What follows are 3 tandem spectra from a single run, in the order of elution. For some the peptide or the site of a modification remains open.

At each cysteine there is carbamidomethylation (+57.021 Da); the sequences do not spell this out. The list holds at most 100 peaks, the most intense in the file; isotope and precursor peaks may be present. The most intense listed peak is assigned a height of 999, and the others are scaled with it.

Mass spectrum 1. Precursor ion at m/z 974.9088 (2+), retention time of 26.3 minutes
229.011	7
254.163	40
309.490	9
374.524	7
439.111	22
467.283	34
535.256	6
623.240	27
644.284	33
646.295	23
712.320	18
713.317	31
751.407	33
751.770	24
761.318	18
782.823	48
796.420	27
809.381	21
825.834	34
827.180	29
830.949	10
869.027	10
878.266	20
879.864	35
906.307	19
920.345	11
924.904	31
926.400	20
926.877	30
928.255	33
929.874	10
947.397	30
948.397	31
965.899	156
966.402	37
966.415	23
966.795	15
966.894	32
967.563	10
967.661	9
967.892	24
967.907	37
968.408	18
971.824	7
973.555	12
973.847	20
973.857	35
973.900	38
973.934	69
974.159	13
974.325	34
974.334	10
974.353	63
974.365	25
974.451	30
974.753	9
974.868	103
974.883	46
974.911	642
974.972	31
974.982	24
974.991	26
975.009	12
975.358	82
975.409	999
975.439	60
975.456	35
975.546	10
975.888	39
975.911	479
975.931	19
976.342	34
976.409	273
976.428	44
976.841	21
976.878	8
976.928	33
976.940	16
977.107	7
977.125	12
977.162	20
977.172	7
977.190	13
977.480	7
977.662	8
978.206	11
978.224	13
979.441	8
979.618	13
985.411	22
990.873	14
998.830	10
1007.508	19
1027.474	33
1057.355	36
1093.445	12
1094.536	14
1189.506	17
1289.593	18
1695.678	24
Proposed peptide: RPYNDDADIDY[+79.9663]INER (0.85)
Explained intensity: 21%; Bonds covered: 4 of 14; Source protein: Pre-mRNA-splicing factor SYF2 (SYF2, O95926)
Peak labels: precursor^2+ (974.91) | precursor-H2O^2+ (965.90) | b2 (254.16) | precursor-H2O^2+ M+1 (966.40) | b8 M+1 (948.40) | b8 (947.40) | y13 (1695.68) | b5 (646.30) | precursor-NH3^2+ (966.42) | y7-NH3 (985.41) | b6 (761.32)

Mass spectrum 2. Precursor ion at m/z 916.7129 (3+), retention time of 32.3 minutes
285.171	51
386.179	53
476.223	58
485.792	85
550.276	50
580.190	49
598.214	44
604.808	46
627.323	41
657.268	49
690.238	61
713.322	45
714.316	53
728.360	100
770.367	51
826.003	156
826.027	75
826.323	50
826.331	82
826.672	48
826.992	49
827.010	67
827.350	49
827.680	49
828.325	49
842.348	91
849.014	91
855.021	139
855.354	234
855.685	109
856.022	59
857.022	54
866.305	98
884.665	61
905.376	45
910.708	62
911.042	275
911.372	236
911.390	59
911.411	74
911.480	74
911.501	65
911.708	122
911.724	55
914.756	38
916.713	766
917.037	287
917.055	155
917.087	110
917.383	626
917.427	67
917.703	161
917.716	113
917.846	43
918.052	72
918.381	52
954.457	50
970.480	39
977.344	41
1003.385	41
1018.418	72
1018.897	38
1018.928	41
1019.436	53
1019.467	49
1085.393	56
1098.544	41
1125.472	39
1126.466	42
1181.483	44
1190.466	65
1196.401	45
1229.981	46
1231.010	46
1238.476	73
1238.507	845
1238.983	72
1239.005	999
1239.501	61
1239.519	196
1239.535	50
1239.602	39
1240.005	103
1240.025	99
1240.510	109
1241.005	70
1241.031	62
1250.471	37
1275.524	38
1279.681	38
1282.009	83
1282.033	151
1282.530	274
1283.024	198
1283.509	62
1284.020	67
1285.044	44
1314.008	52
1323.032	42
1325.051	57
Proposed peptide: NASPEDVEY[+79.9663]YNCQQELTDDLHK (0.65); NASPEDVEYY[+79.9663]NCQQELTDDLHK (0.35)
Source protein: Chromodomain-helicase-DNA-binding protein 1 (CHD1, O14646)
Peak labels, taking the likeliest candidate: y19^2+ M+1 (1239.01) | y19^2+ (1238.51) | precursor^3+ (916.71) | precursor-NH3^3+ (911.04) | precursor-NH3^3+ M+1 (911.37) | y20^3+ M+1 (855.35) | y19^3+ (826.00) | precursor^3+ M+1 (917.06) | y20^3+ (855.02) | y20^3+ M+2 (855.69) | y6 (728.36) | b8 (842.35) | y20^2+ (1282.01) | y19^3+ M+1 (826.33) | y15^2+ (1018.42) | y19^3+ M+3 (827.01) | precursor-H2O^3+ (910.71) | y19^2+ M+2 (1239.50) | y20^3+ M+3 (856.02) | b9 (1085.39) | y15^2+ M+2 (1019.44) | y19^3+ M+2 (826.67) | y19-NH3^2+ (1229.98) | y10-H2O^2+ (604.81) | b7 (713.32) | y18-NH3^2+ (1181.48) | y5 (627.32) | y15^2+ M+1 (1018.93) | y9 (1098.54) | y8 (970.48) | y17^2+ (1125.47)

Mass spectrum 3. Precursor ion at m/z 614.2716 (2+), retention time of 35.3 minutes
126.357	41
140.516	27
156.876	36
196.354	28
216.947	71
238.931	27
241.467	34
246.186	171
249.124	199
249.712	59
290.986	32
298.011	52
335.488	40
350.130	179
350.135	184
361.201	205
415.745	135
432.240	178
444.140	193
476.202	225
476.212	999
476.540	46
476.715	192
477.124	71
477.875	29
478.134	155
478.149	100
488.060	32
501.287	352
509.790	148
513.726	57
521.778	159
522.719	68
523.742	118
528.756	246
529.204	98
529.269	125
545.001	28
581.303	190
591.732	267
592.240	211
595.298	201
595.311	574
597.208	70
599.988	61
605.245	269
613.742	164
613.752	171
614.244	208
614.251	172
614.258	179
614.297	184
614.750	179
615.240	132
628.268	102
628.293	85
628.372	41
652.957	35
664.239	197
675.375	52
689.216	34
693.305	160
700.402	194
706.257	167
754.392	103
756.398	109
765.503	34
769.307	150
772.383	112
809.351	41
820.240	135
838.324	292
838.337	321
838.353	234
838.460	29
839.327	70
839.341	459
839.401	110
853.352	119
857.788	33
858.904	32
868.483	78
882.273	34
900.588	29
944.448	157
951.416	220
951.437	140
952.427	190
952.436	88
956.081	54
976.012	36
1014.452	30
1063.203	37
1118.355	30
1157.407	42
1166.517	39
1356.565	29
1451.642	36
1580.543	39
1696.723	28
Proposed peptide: EFIY[+79.9663]YADVK (0.99)
Explained intensity: 27%; Bonds covered: 6 of 8
Peak labels: y7^2+ (476.21) | y5 (595.31) | y6 (838.34) | y7 (951.42) | y3 (361.20) | a2 (249.12) | y7^2+ M+1 (476.72) | y7 M+1 (952.43) | internal YAD (350.14) | y4 (432.24) | y2 (246.19) | internal Y[+79.9663]YA (478.13)

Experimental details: The sample was sourced from Homo sapiens. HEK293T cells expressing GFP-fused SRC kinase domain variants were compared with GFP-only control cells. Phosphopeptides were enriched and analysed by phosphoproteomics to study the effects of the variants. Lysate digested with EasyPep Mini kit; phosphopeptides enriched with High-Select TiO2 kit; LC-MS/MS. The proteins had been digested by trypsin.